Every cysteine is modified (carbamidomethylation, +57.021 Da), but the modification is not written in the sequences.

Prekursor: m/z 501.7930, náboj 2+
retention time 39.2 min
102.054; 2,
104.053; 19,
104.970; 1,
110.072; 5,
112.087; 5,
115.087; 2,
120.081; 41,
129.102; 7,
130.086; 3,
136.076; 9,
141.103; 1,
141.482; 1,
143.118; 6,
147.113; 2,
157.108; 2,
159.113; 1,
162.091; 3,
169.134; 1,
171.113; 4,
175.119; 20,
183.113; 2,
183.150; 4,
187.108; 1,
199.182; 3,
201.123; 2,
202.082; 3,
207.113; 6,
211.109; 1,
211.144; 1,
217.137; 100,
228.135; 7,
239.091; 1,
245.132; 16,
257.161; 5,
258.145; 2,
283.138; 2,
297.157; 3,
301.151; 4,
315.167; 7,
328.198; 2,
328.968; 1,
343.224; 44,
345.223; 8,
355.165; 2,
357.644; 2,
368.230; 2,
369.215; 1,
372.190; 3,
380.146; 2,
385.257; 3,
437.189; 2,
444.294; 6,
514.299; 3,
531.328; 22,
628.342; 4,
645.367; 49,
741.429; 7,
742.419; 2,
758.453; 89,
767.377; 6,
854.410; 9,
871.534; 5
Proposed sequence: MILNSVAVR
Confidence: 0.99
PTMs: none
Formula: C43H79N13O12S
Precursor mass error: +2.3 ppm
Share of listed intensity explained: 70%
Bonds covered: 7 of 8
From protein: Glyoxalase (TPE_1416, S6A3W5)
Location: 17-25
Measured neutral mass: 1001.571 Da
Order not shown by the fragments: A7-V8
Fragment assignments: immonium M (104.053) | immonium R-NH3 (112.087) | internal VA-CO (143.118) | y1-H2O (157.108) | internal SV-CO (159.113) | internal VA (171.113) | y1 (175.119) | internal SV (187.108) | internal NS (202.082) | a2 (217.137) | internal LN (228.135) | b2 (245.132) | y2-NH3 (257.161) | internal SVA (258.145) | internal NSV-H2O (283.138) | internal LNS-H2O (297.157) | internal NSV (301.151) | internal LNS (315.167) | y3-NH3 (328.198) | y3 (345.223) | internal NSVA (372.190) | y4 (444.294) | y5-NH3 (514.299) | y5 (531.328) | y6-NH3 (628.342) | y6 (645.367) | y7-NH3 (741.429) | y7 (758.453) | y8 (871.534)

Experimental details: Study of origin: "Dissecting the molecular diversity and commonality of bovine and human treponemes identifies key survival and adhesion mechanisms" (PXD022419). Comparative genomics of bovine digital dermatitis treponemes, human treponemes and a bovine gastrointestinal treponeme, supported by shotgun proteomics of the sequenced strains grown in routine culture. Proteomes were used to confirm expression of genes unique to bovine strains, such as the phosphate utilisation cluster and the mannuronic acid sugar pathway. Conditions of this sample: organism: Treponema pedis; material: cell pellet. Enzymatic digestion was performed using trypsin. Source instrument: Q Exactive.